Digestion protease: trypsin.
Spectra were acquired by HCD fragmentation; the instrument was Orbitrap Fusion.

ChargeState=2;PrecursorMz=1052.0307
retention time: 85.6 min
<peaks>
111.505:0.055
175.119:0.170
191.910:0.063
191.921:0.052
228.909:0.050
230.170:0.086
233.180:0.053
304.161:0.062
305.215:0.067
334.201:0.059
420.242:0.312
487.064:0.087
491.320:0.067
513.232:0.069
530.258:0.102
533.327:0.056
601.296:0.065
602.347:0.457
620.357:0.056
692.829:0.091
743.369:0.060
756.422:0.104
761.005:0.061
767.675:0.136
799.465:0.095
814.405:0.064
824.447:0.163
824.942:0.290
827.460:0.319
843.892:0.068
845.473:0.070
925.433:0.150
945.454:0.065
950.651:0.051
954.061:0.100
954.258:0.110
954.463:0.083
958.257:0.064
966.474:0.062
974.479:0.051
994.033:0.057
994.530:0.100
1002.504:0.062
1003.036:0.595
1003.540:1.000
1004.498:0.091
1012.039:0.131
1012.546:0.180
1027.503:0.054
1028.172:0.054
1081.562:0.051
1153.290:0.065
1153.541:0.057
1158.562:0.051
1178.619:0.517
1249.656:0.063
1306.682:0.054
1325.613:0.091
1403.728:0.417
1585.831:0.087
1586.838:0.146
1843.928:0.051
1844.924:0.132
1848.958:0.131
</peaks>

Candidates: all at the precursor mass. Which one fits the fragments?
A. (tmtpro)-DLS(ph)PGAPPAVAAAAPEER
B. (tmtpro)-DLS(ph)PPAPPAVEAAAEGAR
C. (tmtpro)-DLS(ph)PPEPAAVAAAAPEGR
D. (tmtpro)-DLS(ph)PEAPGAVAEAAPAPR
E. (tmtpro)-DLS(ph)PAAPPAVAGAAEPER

A fits best.

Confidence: 99%
Assigned peaks:
| m/z | ion |
|---|---|
| 175.119 | y1 |
| 304.161 | y2 |
| 530.258 | y4 |
| 601.296 | y5 |
| 743.369 | y7 |
| 814.405 | y8 |
| 1081.562 | y11 |
| 1178.619 | y12 |
| 1249.656 | y13 |
| 1306.682 | y14 |
| 1403.728 | y15 |
| 420.242 | b1 |
| 533.327 | b2 |
| 925.433 | b6 |
| 513.232 | y4-NH3 |
| 1585.831 | y17-H3PO4 |
| 602.347 | b3-H3PO4 |
| 756.422 | b5-H3PO4 |
| 827.460 | b6-H3PO4 |
| 1003.036 | precursor-H3PO4^2+ |
| 305.215 | cleaved tag |
| 1003.540 | precursor-H3PO4^2+ isotope |
| 1586.838 | y17-H3PO4 isotope |